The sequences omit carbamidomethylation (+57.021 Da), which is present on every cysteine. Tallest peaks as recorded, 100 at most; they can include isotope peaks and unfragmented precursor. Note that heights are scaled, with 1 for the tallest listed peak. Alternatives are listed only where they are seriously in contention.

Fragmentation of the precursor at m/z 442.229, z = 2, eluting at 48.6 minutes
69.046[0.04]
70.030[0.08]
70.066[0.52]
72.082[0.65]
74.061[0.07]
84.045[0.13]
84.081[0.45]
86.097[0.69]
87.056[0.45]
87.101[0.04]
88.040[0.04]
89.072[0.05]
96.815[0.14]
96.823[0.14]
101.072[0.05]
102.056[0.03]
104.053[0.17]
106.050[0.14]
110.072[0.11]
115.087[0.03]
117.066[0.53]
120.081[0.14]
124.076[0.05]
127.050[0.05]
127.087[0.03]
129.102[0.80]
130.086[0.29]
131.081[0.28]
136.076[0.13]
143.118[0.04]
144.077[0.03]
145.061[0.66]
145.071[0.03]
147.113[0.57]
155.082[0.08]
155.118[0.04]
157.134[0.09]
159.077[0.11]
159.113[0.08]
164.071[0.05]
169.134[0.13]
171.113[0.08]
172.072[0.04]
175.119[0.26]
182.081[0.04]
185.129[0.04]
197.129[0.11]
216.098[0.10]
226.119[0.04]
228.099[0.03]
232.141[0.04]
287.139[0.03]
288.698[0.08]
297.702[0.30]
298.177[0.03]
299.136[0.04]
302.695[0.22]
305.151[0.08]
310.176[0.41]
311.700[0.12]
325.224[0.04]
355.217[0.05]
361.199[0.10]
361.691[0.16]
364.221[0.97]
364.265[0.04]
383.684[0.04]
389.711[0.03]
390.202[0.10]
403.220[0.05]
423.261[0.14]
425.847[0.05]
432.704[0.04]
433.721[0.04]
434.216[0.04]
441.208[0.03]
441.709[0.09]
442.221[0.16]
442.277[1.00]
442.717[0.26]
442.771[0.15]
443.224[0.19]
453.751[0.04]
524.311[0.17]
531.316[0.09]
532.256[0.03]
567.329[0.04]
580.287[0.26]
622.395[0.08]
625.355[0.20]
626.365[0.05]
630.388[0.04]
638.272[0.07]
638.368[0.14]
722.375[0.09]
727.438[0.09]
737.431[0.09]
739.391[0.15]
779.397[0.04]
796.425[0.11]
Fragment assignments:
y1 +K: 147.11
y2 +Y: 310.18
y3 +L: 423.26
y4 +T: 524.31
y5 +T: 625.36
y6 +N: 739.39
y7 +G: 796.43
b2 +SG: 145.06
y1-H2O: 129.10
y1-NH3: 130.09
y6-NH3: 722.38
y6-H2O 2+: 361.20
y6-NH3 2+: 361.69
y7-NH3: 779.40
y7-H2O 2+: 389.71
y7-NH3 2+: 390.20
b2-H2O: 127.05
a2: 117.07
parent-NH3 2+: 433.72
imm(T): 74.06
imm(K-NH3): 84.08
imm(L/I): 86.10
imm(N): 87.06
imm(Y): 136.08
imm(L/I) 13C: 87.10
Peptide call: SGNTTLYK
Posterior probability: 0.99
Alternative assignments: none
Chemical formula: C38H62N10O14
Theoretical neutral mass: 882.4447 Da
Matched intensity: 41%
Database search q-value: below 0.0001
Precursor neutral mass: 882.443 Da
Residues the ladder does not order: none

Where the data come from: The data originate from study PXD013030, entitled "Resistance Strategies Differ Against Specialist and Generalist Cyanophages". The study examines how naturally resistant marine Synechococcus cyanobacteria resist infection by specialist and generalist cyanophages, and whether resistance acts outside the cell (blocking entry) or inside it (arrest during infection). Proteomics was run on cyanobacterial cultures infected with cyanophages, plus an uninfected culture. Recorded for this sample: organism: Synechococcus; treatment: cyanophage infection. The digesting enzyme was trypsin. Spectra from Q Exactive, fragmentation method HCD.